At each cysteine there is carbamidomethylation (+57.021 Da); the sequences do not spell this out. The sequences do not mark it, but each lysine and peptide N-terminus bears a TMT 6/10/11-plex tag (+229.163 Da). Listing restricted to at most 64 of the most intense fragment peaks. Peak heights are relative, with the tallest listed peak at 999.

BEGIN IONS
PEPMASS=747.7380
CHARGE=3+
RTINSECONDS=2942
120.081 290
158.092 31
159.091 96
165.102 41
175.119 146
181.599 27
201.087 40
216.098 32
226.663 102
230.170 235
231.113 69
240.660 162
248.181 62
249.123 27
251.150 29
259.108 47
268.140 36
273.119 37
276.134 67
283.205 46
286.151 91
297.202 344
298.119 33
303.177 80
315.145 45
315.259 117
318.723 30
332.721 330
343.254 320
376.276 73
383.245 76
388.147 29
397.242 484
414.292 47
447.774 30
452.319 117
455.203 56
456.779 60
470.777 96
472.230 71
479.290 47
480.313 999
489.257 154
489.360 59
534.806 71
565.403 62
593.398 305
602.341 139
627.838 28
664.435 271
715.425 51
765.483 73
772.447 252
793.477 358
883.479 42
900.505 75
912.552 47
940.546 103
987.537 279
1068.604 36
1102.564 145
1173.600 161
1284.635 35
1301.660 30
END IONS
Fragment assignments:
y1 +R: 175.119
y2 +Q: 303.177
y3 +W: 489.257
y4 +L: 602.341
y5 +L: 715.425
y6 +G: 772.447
y7 +Q: 900.505
y8 +S: 987.537
y9 +D: 1102.564
y10 +A: 1173.600
y11 +Q: 1301.660
b1 +L: 343.254
b2 +H: 480.313
b2^2+: 240.660
b3 +L: 593.398
b3^2+: 297.202
b4 +A: 664.435
b4^2+: 332.721
b5 +E: 793.477
b5^2+: 397.242
b6 +F: 940.546
b6^2+: 470.777
b7 +Q: 1068.604
b7^2+: 534.806
b9^2+ +AD: 627.838
y1-NH3: 158.092
y2-NH3: 286.151
y3-NH3: 472.230
y7-NH3: 883.479
y11-NH3: 1284.635
a1: 315.259
a2: 452.319
a3: 565.403
a5: 765.483
a6: 912.552
internal-AE: 201.087
internal-SQ: 216.098
internal-HL: 251.150
internal-SQG: 273.119
internal-FQ: 276.134
internal-WQ: 315.145
internal-DSQG: 388.147
F immonium: 120.081
W immonium: 159.091
tag ion: 230.170
Call: LHLAEFQADSQGLLWQR
Match confidence: 99%
Mods: only the fixed ones | Precursor mass error: +0.7 ppm | Bonds covered: 16 of 16 | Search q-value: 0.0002 | Precursor neutral mass: 2240.192 Da | Order taken from the database: none

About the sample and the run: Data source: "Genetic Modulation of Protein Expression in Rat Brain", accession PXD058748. The material is from Rattus norvegicus. Protease: trypsin. MS instrument: Orbitrap Fusion | fragmentation: HCD.